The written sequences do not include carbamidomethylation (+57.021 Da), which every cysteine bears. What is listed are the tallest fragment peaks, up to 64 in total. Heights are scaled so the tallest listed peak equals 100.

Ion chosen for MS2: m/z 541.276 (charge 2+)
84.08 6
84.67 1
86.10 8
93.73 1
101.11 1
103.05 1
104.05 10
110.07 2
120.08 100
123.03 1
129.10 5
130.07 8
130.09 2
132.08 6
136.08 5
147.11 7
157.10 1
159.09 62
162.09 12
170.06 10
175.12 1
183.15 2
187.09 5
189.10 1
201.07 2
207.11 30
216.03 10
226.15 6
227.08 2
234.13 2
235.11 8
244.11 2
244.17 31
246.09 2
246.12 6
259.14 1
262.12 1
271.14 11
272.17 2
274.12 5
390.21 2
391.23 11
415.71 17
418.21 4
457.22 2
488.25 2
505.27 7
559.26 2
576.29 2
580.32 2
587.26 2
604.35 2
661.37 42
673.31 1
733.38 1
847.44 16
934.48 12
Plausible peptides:
  FSWGVNFPK 99%
Modified residues: none | Formula: C54H72N12O12 | Calculated mass: 1080.5393 Da | Intensity explained: 79% | Cleavages seen: 7 of 8 | Species: Streptococcus mutans | Order taken from the database: G4-V5
Annotation:
84.08 6 imm. K-NH3
84.67 1 ?
86.10 8 ?
93.73 1 ?
101.11 1 imm. K
103.05 1 ?
104.05 10 ?
110.07 2 ?
120.08 100 imm. F
123.03 1 ?
129.10 5 y1-H2O
130.07 8 ?
130.09 2 y1-NH3
132.08 6 ?
136.08 5 ?
147.11 7 y1
157.10 1 internal GV
159.09 62 imm. W
162.09 12 ?
170.06 10 ?
175.12 1 ?
183.15 2 ?
187.09 5 ?
189.10 1 ?
201.07 2 ?
207.11 30 a2
216.03 10 ?
226.15 6 y2-H2O
227.08 2 ?
234.13 2 internal NF-CO
235.11 8 b2
244.11 2 internal WG
244.17 31 y2
246.09 2 ?
246.12 6 internal SW-CO
259.14 1 ?
262.12 1 internal NF
271.14 11 internal GVN
272.17 2 ?
274.12 5 internal SW
390.21 2 ?
391.23 11 y3
415.71 17 y7-NH3++
418.21 4 internal GVNF
457.22 2 internal WGVN
488.25 2 y4-NH3
505.27 7 y4
559.26 2 b5-H2O
576.29 2 ?
580.32 2 ?
587.26 2 ?
604.35 2 ?
661.37 42 y6
673.31 1 b6-H2O
733.38 1 ?
847.44 16 y7
934.48 12 y8

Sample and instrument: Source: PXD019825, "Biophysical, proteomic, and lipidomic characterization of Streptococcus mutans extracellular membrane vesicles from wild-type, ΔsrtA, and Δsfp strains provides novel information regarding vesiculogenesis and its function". The sample under study is from Streptococcus mutans serotype C. Recorded for this sample: material: cytoplasmic membrane; medium: Terleckyj defined medium; genotype: sfp deletion. The protease used was trypsin. For these measurements the instrument was Q Exactive HF.